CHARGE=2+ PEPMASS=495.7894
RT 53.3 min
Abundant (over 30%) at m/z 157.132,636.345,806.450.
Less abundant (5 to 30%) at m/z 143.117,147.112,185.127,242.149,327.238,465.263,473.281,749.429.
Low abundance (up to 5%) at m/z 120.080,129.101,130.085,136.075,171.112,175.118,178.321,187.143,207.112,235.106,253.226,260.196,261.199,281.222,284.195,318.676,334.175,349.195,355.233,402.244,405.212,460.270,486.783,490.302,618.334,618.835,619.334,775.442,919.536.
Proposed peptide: ALGLYANIR (0.99)
Modified residues: none; Elemental formula: C45H75N13O12; Matched intensity: 88%; Backbone bonds with an ion: 7 of 8; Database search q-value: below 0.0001; Residues the ladder does not order: N7-I8
Matched peaks: 136.08 (imm Y), 143.12 (internal LG-CO), 157.13 (a2), 171.11 (internal LG), 175.12 (y1), 185.13 (b2), 207.11 (internal YA-CO), 235.11 (internal YA), 242.15 (b3), 284.20 (internal LGL), 318.68 (y5²⁺), 327.24 (a4), 334.18 (internal GLY), 355.23 (b4), 402.24 (y3), 405.21 (internal GLYA), 460.27 (y8²⁺), 473.28 (y4), 486.78 (p-H2O²⁺), 636.35 (y5), 749.43 (y6), 806.45 (y7), 919.54 (y8)

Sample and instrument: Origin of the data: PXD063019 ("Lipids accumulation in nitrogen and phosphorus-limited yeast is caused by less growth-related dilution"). Species listed for the study: Yarrowia lipolytica and Rhodotorula toruloides. Experimental condition: strain: IFO0880; material: cells; method: label-free data-dependent acquisition, Orbitrap Fusion Lumos. The digesting enzyme was trypsin. Note that fragmentation was by HCD.